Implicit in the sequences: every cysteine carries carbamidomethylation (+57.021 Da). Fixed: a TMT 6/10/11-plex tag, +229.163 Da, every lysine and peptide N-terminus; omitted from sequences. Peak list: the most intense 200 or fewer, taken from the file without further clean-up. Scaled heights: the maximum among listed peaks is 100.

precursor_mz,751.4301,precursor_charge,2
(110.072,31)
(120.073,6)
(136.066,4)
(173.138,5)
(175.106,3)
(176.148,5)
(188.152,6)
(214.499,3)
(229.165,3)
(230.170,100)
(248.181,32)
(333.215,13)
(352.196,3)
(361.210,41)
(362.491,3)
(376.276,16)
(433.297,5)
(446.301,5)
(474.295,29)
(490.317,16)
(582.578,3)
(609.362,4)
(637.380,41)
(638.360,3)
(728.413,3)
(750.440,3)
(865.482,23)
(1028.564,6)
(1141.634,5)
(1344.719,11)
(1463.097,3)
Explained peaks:
230.170 → whole tag
333.215 → a1
361.210 → b1
376.276 → y1
433.297 → y2
446.301 → a2
474.295 → b2
490.317 → y3
609.362 → a3
637.380 → y4
865.482 → b5
1028.564 → y7
1141.634 → y8
Leading candidate: MLYLDFGGK
Match confidence: very strong
Theoretical neutral mass: 1500.8416 Da; Precursor mass error: +2.7 ppm; Bonds covered: 6 of 8; Species: Homo sapiens; Precursor neutral mass: 1500.846 Da; Order not fixed by the main ion series: Y3-D5

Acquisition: Origin (species): Homo sapiens. Sample conditions: material: secretome (cell culture supernatant). Protein cleavage by trypsin. Tandem mass spectra were obtained on Q Exactive.